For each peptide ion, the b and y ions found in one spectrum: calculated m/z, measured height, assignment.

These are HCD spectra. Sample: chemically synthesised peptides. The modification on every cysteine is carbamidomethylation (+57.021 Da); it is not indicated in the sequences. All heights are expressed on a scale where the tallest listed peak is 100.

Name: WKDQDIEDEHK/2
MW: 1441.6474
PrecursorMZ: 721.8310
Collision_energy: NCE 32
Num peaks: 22
147.113 8 y1
284.172 33 y2
315.182 21 b2
413.214 16 y3
430.208 17 b3
528.241 14 y4
558.267 3 b4
564.744 4 y9^2+
628.791 43 y10^2+
648.778 4 b10^2+
657.284 18 y5
673.294 8 b5
770.368 22 y6
786.378 4 b6
885.395 23 y7
915.421 2 b7
1013.453 15 y8
1030.448 8 b8
1128.480 100 y9
1159.490 7 b9
1256.575 9 y10
1296.549 5 b10

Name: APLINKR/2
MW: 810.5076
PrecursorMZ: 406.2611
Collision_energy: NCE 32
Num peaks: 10
169.097 27 b2
175.119 48 y1
282.181 7 b3
303.214 6 y2
322.216 8 y5^2+
370.742 90 y6^2+
417.257 32 y3
530.341 83 y4
643.425 100 y5
740.478 16 y6

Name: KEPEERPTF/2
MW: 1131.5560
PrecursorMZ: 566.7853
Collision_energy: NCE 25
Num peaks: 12
166.086 2 y1
258.145 17 b2
364.187 4 y3
438.217 53 y7^2+
484.240 4 b4
502.738 4 y8^2+
520.288 3 y4
649.330 7 y5
769.384 1 b6
778.373 2 y6
875.426 100 y7
1004.468 16 y8

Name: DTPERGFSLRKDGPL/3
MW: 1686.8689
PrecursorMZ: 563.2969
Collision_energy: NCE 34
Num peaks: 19
132.102 3 y1
217.082 18 b2
229.155 18 y2
286.176 4 y3
399.745 1 y7^2+
443.261 1 y8^2+
529.298 3 y5
545.306 4 y10^2+
623.357 6 y11^2+
644.344 7 b11^2+
685.399 2 y6
687.878 4 y12^2+
701.857 10 b12^2+
730.368 20 b13^2+
736.404 100 y13^2+
778.894 1 b14^2+
786.928 2 y14^2+
885.515 1 y8
1089.605 2 y10

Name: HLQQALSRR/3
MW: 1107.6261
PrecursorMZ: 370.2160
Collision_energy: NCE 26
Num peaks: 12
175.119 14 y1
251.150 14 b2
254.137 2 b4^2+
301.690 2 y5^2+
365.720 5 y6^2+
418.252 6 y3
429.749 45 y7^2+
467.764 2 b8^2+
486.291 100 y8^2+
507.267 6 b4
531.336 2 y4
578.305 4 b5

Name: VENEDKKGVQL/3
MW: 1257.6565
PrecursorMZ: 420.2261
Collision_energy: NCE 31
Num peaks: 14
132.102 100 y1
229.118 84 b2
260.160 26 y2
336.724 7 y6^2+
343.161 16 b3
394.237 7 y7^2+
450.725 32 b8^2+
515.780 54 y9^2+
544.345 28 y5
580.301 63 y10^2+
672.440 25 y6
787.467 40 y7
900.442 39 b8
916.510 19 y8

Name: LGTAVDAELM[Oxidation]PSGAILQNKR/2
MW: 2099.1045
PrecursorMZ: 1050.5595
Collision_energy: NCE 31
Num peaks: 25
175.119 11 y1
272.160 4 b3
343.198 6 b4
417.257 4 y3
442.266 4 b5
545.315 7 y4
557.293 6 b6
628.330 4 b7
658.399 9 y5
757.373 7 b8
771.484 2 y6
772.417 7 y14^2+
829.930 6 y15^2+
842.521 4 y7
870.457 4 b9
879.464 4 y16^2+
899.542 6 y8
965.507 4 y18^2+
1017.492 4 b10
1083.627 100 y10
1230.662 17 y11
1343.746 13 y12
1472.789 9 y13
1543.826 7 y14
1658.853 11 y15

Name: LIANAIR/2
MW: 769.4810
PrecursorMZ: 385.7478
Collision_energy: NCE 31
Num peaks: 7
175.119 15 y1
227.175 8 b2
288.203 2 y2
359.240 4 y3
473.283 12 y4
544.320 100 y5
657.404 16 y6

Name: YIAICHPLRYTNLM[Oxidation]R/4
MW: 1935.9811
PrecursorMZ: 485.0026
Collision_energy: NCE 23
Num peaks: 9
277.155 7 b2
485.250 17 y7^2+
492.911 4 y11^3+
530.606 5 y12^3+
554.285 100 y13^3+
590.319 5 y9^2+
591.980 12 y14^3+
658.848 3 y10^2+
738.864 5 y11^2+